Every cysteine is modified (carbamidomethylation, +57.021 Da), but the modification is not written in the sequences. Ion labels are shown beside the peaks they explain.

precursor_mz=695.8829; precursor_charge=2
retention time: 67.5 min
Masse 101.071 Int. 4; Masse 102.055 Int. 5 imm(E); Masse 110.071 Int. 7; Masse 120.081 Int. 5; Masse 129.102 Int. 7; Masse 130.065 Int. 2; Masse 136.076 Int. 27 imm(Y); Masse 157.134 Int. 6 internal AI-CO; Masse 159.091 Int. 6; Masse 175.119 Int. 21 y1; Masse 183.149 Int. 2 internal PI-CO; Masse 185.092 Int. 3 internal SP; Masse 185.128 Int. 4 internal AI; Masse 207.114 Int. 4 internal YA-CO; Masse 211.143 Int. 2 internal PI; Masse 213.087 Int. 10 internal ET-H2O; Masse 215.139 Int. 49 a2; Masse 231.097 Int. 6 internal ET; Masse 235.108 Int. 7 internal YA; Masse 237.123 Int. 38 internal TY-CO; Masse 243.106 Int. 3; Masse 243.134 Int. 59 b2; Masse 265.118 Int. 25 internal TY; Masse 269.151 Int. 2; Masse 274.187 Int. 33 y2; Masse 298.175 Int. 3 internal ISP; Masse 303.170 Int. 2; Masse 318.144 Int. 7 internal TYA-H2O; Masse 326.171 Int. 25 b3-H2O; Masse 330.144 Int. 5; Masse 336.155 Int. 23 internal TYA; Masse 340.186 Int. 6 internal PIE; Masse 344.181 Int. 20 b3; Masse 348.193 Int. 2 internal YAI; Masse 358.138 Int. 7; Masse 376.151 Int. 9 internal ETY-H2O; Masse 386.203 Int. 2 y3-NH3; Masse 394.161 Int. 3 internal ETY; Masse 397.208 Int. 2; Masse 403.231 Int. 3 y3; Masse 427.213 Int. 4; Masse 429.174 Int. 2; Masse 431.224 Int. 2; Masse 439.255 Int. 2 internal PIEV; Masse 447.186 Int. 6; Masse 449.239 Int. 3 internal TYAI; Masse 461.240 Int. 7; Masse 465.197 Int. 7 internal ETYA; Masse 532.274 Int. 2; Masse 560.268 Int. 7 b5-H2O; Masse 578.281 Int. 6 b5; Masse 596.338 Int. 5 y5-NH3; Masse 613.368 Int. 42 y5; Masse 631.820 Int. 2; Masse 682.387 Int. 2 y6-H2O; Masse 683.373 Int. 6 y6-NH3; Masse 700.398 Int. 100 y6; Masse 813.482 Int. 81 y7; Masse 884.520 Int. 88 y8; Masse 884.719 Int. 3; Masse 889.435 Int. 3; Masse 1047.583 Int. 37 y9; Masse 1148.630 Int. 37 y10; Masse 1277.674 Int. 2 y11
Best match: LETYAISPIEVR 0.99
Mods: none
Monoisotopic mass: 1389.7504 Da
Precursor mass error: +0.6 ppm
Explained intensity: 91%
Bonds covered: 10 of 11
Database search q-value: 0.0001
Source protein: Complement component C3 (DPMN_128616, A0A9D4H4B5)
Location: 213-224
Neutral mass: 1389.751 Da

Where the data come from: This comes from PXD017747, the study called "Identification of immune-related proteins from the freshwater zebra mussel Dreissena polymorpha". Derived from Dreissena polymorpha. Protease for the digest: trypsin. The instrument was Q Exactive HF.